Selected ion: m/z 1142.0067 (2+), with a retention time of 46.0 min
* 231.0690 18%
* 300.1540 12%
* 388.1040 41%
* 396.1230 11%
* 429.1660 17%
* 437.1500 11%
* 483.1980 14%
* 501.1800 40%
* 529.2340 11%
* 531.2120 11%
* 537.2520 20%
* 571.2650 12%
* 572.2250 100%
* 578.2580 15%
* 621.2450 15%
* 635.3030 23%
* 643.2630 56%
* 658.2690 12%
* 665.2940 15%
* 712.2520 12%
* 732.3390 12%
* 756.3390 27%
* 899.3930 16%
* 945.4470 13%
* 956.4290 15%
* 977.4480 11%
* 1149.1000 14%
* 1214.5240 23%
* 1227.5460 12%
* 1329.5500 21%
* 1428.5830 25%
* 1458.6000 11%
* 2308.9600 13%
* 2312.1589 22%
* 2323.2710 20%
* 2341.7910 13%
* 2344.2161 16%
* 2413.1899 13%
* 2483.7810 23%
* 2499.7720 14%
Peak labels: internal DIA at 300.15, b3 at 388.10, b4 at 501.18, b5 at 572.23, b6 at 643.26, b7 at 756.34, y15 at 1428.58
Assignment: [Acetyl]-DDDIAALVVDNGSGMCKAGFAGD
Est. probability: 90%
Monoisotopic mass: 2281.9831 Da
Mass error: +6.9 ppm
Precursor neutral mass: 2281.999 Da

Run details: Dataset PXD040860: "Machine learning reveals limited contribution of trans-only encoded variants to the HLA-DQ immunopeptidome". Species sampled: Homo sapiens. Experimental condition: run type: fraction series; strain: IHW09093; material: HLA-homozygous B lymphoblastoid cells; medium: RPMI with 15% fetal bovine serum and sodium pyruvate; extract: HLA-DQ-bound peptides (SPVL3 antibody affinity eluate); fraction: RP-HPLC fraction 26. There was no protease digestion in this experiment. Tandem mass spectra were obtained on TripleTOF 5600.